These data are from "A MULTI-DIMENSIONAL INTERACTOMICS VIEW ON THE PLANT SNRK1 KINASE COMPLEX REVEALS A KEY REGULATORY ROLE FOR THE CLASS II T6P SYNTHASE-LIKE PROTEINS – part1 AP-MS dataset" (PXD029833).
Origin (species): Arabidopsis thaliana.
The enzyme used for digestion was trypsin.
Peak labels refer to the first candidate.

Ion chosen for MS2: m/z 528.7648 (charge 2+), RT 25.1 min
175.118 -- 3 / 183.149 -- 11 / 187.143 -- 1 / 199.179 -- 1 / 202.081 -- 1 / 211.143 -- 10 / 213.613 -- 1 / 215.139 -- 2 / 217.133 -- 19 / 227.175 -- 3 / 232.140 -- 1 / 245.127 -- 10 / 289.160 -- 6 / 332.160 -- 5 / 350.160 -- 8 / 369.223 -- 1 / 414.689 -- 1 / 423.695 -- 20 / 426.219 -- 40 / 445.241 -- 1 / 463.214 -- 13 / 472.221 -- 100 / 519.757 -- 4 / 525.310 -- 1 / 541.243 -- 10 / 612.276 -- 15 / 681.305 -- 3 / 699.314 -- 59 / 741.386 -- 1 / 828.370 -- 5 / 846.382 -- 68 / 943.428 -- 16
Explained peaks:
- 175.118: y1
- 183.149: a2
- 211.143: b2
- 217.133: int(PF-28)
- 232.140: y2
- 245.127: int(PF)
- 289.160: y3
- 332.160: int(PFS)
- 350.160: y7(2+)
- 414.689: y8-18(2+)
- 423.695: y8(2+)
- 426.219: y4
- 445.241: b4
- 463.214: y9-18(2+)
- 472.221: y9(2+)
- 519.757: precursor-18(2+)
- 541.243: y5
- 612.276: y6
- 681.305: y7-18
- 699.314: y7
- 828.370: y8-18
- 846.382: y8
- 943.428: y9
Proposed peptides:
1) LPFSADHGGR, probability 99%
Formula: C46H69N15O14; Precursor mass error: +0.2 ppm; Matched intensity: 97%; Backbone bonds with an ion: 9 of 9; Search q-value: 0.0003